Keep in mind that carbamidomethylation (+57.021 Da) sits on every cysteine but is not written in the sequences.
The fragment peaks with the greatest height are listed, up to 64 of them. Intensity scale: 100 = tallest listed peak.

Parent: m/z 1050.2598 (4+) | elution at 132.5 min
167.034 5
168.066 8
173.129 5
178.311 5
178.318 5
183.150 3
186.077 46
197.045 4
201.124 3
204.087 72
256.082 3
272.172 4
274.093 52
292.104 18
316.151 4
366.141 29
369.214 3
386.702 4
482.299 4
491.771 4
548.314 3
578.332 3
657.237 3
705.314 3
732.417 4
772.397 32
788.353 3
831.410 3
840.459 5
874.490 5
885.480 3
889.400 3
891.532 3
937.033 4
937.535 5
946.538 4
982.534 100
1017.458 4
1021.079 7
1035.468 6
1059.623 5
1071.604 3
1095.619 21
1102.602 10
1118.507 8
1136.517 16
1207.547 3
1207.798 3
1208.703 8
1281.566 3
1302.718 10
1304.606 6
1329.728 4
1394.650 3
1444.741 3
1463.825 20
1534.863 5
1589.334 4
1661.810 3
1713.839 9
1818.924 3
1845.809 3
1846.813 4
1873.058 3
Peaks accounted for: none
Candidate: not identified

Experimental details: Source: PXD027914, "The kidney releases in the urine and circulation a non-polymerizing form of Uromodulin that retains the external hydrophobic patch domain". The sample was prepared from Homo sapiens. Proteins were digested with trypsin. Method used for fragmentation: HCD.